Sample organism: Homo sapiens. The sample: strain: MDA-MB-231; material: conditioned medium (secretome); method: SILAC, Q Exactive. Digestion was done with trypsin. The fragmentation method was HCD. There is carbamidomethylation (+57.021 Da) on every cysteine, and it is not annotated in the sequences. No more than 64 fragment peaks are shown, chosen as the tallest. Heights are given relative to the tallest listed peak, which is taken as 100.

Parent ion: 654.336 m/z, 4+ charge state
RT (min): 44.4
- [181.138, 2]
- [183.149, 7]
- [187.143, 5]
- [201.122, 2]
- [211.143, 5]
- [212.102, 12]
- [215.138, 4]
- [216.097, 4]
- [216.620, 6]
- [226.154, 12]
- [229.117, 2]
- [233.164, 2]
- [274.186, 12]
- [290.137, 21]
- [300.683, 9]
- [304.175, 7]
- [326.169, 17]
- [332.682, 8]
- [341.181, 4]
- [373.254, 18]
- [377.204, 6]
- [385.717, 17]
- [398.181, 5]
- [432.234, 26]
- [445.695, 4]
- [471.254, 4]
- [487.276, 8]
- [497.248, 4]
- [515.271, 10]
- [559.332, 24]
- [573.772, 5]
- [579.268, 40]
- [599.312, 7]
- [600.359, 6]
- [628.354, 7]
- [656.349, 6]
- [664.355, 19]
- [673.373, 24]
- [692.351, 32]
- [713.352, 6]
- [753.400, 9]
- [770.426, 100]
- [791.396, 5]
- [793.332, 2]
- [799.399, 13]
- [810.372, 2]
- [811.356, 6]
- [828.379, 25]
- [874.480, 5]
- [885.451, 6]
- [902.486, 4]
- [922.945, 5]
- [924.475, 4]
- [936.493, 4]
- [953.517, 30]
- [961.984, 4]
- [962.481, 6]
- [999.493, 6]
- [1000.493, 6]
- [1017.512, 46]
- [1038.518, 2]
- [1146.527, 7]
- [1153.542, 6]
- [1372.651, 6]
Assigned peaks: 274.186 is y2 | 373.254 is y3 | 559.332 is y4 | 673.373 is y5 | 770.426 is y6 | 385.717 is y6 2+ | 885.451 is y7 | 999.493 is y8 | 1372.651 is y12 | 799.399 is y14 2+ | 961.984 is y17 2+ | 304.175 is b2 | 432.234 is b3 | 216.620 is b3 2+ | 579.268 is b4 | 290.137 is b4 2+ | 692.351 is b5 | 902.486 is b7 | 1017.512 is b8 | 922.945 is b16 2+ | 656.349 is y5-NH3 | 753.400 is y6-NH3 | 377.204 is y6-NH3 2+ | 515.271 is b4-CH4SO | 628.354 is b5-CH4SO | 953.517 is b8-CH4SO | 1000.493 is b8-NH3 | 664.355 is a5 | 183.149 is internal IP-CO | 201.122 is internal LD-CO | 211.143 is internal IP | 212.102 is internal PN | 216.097 is internal SQ | 226.154 is internal PK | 229.117 is internal LD | 326.169 is internal PLD | 341.181 is internal DPK | 398.181 is internal PNW | 471.254 is internal PKGTS | 497.248 is internal PNWV | 599.312 is internal PKGTSQ | 962.481 is y17 2+ isotope
Likeliest peptide: RFQM(+15.99)IPLDPKGTSQNDPNWVVR 0.99
Molecular formula: C115H180N34O34S
Calculated mass: 2613.3122 Da
Source protein: Thrombospondin-1 (THBS1, P07996)
Residues: 959-980
Species: Homo sapiens